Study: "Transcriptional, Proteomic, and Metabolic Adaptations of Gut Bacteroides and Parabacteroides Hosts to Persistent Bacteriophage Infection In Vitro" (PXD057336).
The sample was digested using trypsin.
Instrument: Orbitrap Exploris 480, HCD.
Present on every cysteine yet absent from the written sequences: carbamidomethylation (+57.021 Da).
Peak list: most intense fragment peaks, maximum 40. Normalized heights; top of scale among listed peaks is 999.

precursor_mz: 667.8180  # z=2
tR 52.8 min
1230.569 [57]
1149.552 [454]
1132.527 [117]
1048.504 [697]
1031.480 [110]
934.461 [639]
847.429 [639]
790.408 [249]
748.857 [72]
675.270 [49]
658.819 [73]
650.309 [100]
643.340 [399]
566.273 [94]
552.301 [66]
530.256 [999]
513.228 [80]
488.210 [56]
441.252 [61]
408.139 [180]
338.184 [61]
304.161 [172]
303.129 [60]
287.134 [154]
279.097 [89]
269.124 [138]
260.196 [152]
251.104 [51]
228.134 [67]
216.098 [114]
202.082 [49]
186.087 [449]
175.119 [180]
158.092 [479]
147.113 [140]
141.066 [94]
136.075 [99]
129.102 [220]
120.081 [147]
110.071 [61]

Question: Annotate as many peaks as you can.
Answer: 175.119 y1 +R; 304.161 y2 +E; 530.256 y4 +PE; 643.340 y5 +L; 790.408 y6 +F; 847.429 y7 +G; 934.461 y8 +S; 1048.504 y9 +N; 1149.552 y10 +T; 186.087 b2 +NA; 287.134 b3 +T; 488.210 b5 +NS; 1031.480 b10; 513.228 y4-NH3; 1132.527 y10-NH3; 566.273 y10-H2O^2; 269.124 b3-H2O; 675.270 b7-NH3; 158.092 a2; 658.819 parent-H2O^2; 202.082 internal NS; 216.098 internal TN; 303.129 internal TNS; 120.081 F immonium

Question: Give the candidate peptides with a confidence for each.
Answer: NATNSGFLPEER (0.99)

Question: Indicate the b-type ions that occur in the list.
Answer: b2, b3, b5 and b10.

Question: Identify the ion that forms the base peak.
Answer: m/z 530.256: y4, the last 4 residues (PEER), charge 1+.